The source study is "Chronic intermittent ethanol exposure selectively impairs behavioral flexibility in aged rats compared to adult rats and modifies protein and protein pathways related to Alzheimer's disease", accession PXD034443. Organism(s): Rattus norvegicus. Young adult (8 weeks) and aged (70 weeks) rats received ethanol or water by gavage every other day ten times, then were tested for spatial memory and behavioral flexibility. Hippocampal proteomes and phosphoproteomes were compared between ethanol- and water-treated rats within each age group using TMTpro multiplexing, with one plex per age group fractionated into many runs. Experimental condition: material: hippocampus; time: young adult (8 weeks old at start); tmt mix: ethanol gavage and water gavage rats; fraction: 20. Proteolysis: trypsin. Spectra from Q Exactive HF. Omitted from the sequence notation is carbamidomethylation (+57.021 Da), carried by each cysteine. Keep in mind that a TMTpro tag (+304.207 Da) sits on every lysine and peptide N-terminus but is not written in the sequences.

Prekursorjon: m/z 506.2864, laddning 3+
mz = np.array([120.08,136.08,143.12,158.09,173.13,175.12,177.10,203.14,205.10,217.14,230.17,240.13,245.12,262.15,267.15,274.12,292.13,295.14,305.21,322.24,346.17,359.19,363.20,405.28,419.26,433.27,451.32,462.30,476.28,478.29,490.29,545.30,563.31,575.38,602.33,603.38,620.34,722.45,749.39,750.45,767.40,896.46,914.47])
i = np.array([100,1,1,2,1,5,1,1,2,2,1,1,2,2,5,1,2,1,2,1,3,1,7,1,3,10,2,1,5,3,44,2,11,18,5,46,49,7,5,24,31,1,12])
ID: QGLFFGSLTSR
Posterior probability: 0.99
Precursor error: +0.2 ppm
Matched intensity: 96%
Neutral mass: 1515.837 Da
Identified fragments:
- 120.08: immonium F
- 158.09: y1-NH3
- 175.12: y1
- 177.10: int FG-CO
- 205.10: int FG
- 245.12: y2-NH3
- 262.15: y2
- 267.15: int FF-CO
- 274.12: int FGS-H2O
- 292.13: int FGS
- 295.14: int FF
- 305.21: tag ion
- 346.17: y3-NH3
- 359.19: int GSLT
- 363.20: y3
- 405.28: a1
- 433.27: b1
- 462.30: a2
- 476.28: y4
- 490.29: b2
- 545.30: y5-H2O
- 563.31: y5
- 575.38: a3
- 602.33: y6-H2O
- 603.38: b3
- 620.34: y6
- 722.45: a4
- 749.39: y7-H2O
- 750.45: b4
- 767.40: y7
- 896.46: y8-H2O
- 914.47: y8